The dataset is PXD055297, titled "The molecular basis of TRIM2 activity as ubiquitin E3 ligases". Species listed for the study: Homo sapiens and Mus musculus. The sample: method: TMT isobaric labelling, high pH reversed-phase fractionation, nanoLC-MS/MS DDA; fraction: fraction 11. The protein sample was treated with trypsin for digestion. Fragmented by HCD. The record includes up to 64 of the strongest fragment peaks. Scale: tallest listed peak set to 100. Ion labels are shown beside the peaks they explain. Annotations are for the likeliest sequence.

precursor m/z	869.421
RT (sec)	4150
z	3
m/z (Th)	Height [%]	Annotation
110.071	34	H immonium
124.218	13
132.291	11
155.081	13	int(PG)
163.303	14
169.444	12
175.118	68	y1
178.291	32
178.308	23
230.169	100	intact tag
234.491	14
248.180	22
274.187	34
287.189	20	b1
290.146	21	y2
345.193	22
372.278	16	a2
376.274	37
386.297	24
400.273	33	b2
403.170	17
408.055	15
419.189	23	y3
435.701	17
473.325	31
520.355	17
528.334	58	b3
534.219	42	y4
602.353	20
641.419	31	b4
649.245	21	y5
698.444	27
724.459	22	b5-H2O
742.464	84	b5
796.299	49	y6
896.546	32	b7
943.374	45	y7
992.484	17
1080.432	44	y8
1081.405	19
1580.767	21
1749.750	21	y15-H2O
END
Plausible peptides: {"(+229.16)-GLQLTPGIGGM(+15.99)QQHFFDDEDR": "99%"}
PTMs: a TMT 6/10/11-plex tag on the N-terminus and oxidation on M11
Calculated mass: 2605.2434 Da
Explained intensity: 63%
Bonds covered: 14 of 20
Observed mass: 2605.241 Da
Residues the ladder does not order: P6-G7, I8-Q13